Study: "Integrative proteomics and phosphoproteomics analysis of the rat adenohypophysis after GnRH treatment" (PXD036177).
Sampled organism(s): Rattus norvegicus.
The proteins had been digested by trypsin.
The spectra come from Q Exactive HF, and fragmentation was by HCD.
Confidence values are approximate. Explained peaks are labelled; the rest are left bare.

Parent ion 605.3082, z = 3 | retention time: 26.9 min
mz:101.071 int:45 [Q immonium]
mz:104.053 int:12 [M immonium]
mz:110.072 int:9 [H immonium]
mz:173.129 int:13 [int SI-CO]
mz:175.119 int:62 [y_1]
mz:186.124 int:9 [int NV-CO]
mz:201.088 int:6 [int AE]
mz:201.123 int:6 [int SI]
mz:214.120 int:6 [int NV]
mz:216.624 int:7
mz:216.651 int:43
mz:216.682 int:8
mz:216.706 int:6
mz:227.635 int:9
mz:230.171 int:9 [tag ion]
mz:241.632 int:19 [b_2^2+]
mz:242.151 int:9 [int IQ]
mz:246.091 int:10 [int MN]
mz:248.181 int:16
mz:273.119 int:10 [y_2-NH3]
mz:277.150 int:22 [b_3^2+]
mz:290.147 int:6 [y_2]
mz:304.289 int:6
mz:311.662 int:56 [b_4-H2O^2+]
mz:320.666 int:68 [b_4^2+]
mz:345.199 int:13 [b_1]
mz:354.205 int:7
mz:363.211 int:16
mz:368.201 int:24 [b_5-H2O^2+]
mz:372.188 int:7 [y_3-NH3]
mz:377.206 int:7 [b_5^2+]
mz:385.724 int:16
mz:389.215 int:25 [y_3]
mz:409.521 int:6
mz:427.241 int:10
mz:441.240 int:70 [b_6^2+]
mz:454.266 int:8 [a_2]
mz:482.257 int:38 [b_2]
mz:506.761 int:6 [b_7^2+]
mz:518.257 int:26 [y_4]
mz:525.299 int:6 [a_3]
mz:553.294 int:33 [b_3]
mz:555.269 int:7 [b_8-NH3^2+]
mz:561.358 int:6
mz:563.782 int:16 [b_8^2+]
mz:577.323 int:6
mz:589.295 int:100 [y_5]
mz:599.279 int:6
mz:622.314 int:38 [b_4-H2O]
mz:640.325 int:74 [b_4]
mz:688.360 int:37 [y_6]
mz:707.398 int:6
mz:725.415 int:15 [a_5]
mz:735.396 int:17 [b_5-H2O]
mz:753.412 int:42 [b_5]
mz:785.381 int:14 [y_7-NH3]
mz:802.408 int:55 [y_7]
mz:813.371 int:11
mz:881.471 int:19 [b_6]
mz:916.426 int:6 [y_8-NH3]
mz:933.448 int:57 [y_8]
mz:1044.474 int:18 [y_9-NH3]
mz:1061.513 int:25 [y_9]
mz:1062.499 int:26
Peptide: [+229.1629]-DHASIQMNVAEVDR
Assignment confidence: 0.99
Runners-up: none close
Calculated mass: 1812.8991 Da; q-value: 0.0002; Order taken from the database: none